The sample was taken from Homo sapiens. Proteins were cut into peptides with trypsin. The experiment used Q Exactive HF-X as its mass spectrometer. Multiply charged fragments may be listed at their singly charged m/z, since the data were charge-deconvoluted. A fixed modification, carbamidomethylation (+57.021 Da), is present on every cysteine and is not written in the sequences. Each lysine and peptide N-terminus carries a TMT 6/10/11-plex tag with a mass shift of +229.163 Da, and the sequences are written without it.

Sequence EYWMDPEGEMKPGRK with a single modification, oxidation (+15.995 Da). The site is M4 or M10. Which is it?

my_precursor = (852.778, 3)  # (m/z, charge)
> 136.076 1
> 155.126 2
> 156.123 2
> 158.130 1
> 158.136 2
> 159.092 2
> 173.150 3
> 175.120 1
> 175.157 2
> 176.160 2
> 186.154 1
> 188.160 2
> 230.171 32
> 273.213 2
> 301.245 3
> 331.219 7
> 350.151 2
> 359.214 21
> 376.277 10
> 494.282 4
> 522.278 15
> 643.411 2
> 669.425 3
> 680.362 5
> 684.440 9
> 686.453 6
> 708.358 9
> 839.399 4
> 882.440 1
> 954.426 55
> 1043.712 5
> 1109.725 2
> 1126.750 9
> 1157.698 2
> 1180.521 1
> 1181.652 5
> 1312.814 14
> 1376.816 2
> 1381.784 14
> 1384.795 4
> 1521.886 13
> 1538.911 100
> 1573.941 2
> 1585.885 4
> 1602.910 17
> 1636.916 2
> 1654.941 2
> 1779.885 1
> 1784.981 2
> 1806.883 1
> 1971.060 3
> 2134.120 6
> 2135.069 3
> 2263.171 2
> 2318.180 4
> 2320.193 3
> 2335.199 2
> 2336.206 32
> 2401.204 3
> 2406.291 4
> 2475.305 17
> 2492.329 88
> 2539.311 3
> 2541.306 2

Agreement with b4 at 839.399, b5 at 954.426 and y10 at 1602.910 is found for M10 but not for M4. The modification is on M10: EYWMDPEGEM[Oxidation]KPGRK.

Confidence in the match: 0.99
Peak labels: 136.076 (immonium Y), 159.092 (immonium W), 230.171 (cleaved tag), 331.219 (a1), 359.214 (b1), 376.277 (y1), 494.282 (a2), 522.278 (b2), 669.425 (y4-NH3), 680.362 (a3), 686.453 (y4), 708.358 (b3), 839.399 (b4), 954.426 (b5), 1043.712 (y5), 1126.750 (y6-CH4SO), 1180.521 (b7), 1312.814 (y8-CH4SO), 1376.816 (y8), 1538.911 (y10-CH4SO), 1585.885 (y10-NH3), 1602.910 (y10), 1784.981 (y12-CH4SO), 1806.883 (b11-CH4SO), 1971.060 (y13-CH4SO), 2134.120 (y14-CH4SO)